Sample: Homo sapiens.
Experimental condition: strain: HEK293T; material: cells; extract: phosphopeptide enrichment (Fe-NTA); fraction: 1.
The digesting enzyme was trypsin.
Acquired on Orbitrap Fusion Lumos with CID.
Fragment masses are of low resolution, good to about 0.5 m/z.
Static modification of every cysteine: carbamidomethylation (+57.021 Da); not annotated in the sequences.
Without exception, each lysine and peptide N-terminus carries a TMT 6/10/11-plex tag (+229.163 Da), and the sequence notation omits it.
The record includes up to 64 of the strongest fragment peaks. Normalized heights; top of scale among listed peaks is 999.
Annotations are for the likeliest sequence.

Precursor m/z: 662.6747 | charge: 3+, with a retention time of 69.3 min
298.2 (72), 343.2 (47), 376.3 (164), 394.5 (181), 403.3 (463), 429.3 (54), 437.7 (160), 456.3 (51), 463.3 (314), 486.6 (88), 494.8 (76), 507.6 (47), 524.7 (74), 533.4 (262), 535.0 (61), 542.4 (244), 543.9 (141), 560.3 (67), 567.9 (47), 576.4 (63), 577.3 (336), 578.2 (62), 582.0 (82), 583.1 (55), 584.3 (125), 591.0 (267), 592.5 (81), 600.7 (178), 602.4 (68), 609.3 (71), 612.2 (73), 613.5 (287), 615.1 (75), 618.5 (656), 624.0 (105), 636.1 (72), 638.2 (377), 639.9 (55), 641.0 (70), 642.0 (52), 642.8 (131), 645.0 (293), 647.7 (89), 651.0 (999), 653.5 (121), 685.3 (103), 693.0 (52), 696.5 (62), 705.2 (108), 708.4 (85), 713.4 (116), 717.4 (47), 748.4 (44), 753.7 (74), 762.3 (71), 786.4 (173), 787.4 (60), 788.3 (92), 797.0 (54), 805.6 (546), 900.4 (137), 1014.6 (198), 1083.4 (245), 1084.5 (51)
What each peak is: b1 = 343.2 | y1 = 376.3 | y5++ = 403.3 | y6-H3PO4++ = 437.7 | b2 = 456.3 | y2 = 463.3 | y6++ = 486.6 | y7-H3PO4++ = 494.8 | b8-H3PO4++ = 542.4 | y7++ = 543.9 | y3-NH3 = 560.3 | y3 = 577.3 | y3 13C = 578.2 | b3 = 584.3 | y8++ = 600.7 | y9-H3PO4++ = 602.4 | b9++ = 639.9 | y9++ = 651.0 | b4 = 685.3 | b10++ = 705.2 | y4 = 708.4 | b11-H3PO4++ = 713.4 | b11++ = 762.3 | b5 = 786.4 | y5 or b12++ = 805.6 | b6 = 900.4 | b7 = 1014.6
Candidate: LLQTTNNS[Phospho]PMNSK
Estimated probability: 99%
Modifications: phosphorylation on S8
Share of listed intensity explained: 53%
Bond coverage: 12 of 12
Observed mass: 1985.002 Da
Order taken from the database: none